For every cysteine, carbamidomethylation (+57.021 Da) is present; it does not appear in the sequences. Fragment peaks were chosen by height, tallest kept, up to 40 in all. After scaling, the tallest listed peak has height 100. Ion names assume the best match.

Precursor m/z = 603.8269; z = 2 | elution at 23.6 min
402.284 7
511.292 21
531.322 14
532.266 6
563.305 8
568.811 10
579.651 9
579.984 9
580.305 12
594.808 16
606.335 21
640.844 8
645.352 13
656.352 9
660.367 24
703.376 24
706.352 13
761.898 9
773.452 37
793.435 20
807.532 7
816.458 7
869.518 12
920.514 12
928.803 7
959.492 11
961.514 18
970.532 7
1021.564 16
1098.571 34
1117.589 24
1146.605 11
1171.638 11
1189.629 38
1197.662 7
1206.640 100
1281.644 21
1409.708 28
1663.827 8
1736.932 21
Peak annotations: {"y3": 402.284, "y8^2": 511.292, "y4": 531.322, "y5": 660.367, "y6": 773.452, "y7": 920.514, "y8": 1021.564, "y9-18": 1117.589, "parent": 1206.640}
Interpretation: ANTFLEEVRK (confidence 0.99)
Modified residues: none | Calculated monoisotopic mass: 1205.6404 Da | Explained intensity: 37% | Bond coverage: 6 of 9 | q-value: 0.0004 | Taxon: Homo sapiens | Measured neutral mass: 1205.639 Da | Stretches of unproven order: A1-N2, V8-K10

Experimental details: The sample was prepared from Homo sapiens. For digestion, trypsin was used. Instrument of acquisition: maXis.